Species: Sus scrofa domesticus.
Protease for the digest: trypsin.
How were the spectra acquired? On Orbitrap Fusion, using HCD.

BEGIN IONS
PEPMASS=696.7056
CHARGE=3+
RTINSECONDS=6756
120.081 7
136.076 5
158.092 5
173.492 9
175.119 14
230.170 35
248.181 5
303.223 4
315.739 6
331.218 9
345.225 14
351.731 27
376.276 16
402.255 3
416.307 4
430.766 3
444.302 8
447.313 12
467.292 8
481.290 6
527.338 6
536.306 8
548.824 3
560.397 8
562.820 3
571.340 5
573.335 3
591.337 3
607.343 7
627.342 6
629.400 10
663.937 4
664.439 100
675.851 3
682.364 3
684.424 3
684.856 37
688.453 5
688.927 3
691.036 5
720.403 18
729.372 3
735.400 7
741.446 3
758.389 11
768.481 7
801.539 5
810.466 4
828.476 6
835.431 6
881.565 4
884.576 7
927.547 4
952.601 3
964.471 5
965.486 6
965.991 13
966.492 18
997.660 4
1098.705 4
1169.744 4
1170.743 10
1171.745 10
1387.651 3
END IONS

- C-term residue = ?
  Arginine, i.e. R.

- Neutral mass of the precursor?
  With 1.00728 as the proton mass, (m/z − 1.00728) × 3 = 2087.095 Da.

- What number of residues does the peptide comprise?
  Its length is 14 residues.

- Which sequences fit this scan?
  * (+229.16)-K(+229.16)DTGTYEDFVEGLR (0.99)

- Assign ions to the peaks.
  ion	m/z
imm. F	120.08
imm. Y	136.08
y1-NH3	158.09
y1	175.12
cleaved tag	230.17
y3	345.23
b2^2+	351.73
b3^2+	402.26
b4^2+	430.77
b5^2+	481.29
b6^2+	562.82
y5	573.34
b7^2+	627.34
b8-H2O^2+	675.85
b8^2+	684.86
parent-NH3^3+	691.04
y6	720.40
b9^2+	758.39
y7	835.43
y8	964.47